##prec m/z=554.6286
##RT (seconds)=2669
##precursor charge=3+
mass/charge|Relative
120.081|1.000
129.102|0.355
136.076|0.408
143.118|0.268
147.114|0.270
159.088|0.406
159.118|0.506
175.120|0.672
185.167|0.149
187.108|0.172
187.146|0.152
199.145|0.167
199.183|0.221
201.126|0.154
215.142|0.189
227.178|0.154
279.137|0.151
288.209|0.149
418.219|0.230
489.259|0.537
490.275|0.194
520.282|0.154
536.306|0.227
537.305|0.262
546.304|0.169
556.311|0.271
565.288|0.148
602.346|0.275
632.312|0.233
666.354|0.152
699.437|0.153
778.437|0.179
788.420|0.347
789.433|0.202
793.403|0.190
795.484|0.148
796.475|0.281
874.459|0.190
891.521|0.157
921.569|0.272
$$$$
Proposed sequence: AHPPTQLEWLAGWR
Confidence: 90%
Elemental formula: C78H112N22O19
Calculated mass: 1660.8474 Da
Precursor error: +10.0 ppm
Backbone bonds with an ion: 6 of 13
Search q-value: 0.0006
Organism: Homo sapiens
Neutral mass: 1660.864 Da
Residues the ladder does not order: A1-Q6, L7-E8, G12-W13
Interpreted peaks: 175.120 = y1, 489.259 = y4, 788.420 = y6, 602.346 = y5, 537.305 = int PPTQL, 632.312 = b6, 418.219 = y3, 874.459 = b8

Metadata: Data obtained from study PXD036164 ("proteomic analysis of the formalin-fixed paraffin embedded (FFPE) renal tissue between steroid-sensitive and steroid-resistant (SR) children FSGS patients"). This sample is of Homo sapiens origin. Sample details: material: kidney biopsy, formalin-fixed paraffin-embedded; clinical group: focal segmental glomerulosclerosis (children). Digestion protease: trypsin. The measurements used Q Exactive HF as the mass spectrometer and HCD for fragmentation.